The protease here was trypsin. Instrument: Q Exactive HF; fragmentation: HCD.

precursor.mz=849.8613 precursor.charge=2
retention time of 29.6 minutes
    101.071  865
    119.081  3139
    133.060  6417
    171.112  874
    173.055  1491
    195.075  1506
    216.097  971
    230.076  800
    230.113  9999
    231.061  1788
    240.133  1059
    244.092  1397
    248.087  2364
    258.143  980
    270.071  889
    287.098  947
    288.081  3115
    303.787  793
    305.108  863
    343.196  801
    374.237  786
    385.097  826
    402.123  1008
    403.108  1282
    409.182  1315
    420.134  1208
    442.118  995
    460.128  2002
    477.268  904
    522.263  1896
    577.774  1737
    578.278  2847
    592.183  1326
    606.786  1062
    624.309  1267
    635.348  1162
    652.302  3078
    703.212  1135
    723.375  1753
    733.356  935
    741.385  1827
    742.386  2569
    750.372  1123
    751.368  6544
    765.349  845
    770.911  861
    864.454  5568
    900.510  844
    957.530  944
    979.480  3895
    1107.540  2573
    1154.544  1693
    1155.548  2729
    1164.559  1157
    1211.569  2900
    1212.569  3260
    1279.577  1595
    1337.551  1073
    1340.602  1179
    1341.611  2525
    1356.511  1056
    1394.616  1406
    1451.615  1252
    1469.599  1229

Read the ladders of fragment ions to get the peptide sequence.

For the precursor at m/z 849.8613 in charge state 2+, the neutral mass is 1697.708 Da.

y series, read from the C-terminus, beginning at water plus a proton (19.018):
y1 133.060: +114.042 = N
y2 248.087: +115.027 = D
y3 305.108: +57.021 = G
y4 420.134: +115.026 = D
y6 592.183: +172.049 = a mass that would fit D + G
y 1469.599: +877.416 = a gap, left open
From the last y ion to the whole peptide (MH+): 229.12 = a mass that would fit Q + T

The b ladder begins at 1.007 (a proton) and is read from the N-terminus:
b2 230.113: +229.106 = a mass that would fit Q + T
b3 343.196: +113.083 = L/I
b 652.302: +309.106 = a gap, left open
b 751.368: +99.066 = V
b 864.454: +113.086 = L/I
b 979.480: +115.026 = D
b 1107.540: +128.060 = Q
b 1164.559: +57.019 = G
b 1279.577: +115.018 = D
b 1394.616: +115.039 = D
MH+ less water exceeds the last b ion by 286.09, corresponding to a gap, left open

These steps get as far as [229.106 Da]L[309.106 Da]VLDQGDDGDN, leaving the gaps open. L stands for leucine or isoleucine, which have the same mass.

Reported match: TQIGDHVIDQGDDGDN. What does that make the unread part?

- TQ: calculated 229.106, observed 229.106
- GDH: calculated 309.107, observed 309.106
The whole peptide comes to 1697.713 Da, against 1697.708 measured.

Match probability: 0.99
Annotated peaks: {"133.06": "y1", "248.09": "y2", "305.11": "y3", "420.13": "y4", "592.18": "y6", "1469.60": "y14", "230.11": "b2", "343.20": "b3", "652.30": "b6", "751.37": "b7", "864.45": "b8", "979.48": "b9", "1107.54": "b10", "1164.56": "b11", "1279.58": "b12", "1394.62": "b13", "230.08": "y2-H2O", "231.06": "y2-NH3", "287.10": "y3-H2O", "288.08": "y3-NH3", "402.12": "y4-H2O", "403.11": "y4-NH3", "703.21": "y7-NH3", "733.36": "b7-H2O", "624.31": "a6", "723.38": "a7", "171.11": "internal-IG", "173.06": "internal-GD", "216.10": "internal-DQ-CO", "244.09": "internal-DQ", "409.18": "internal-GDHV", "101.07": "imm. Q"}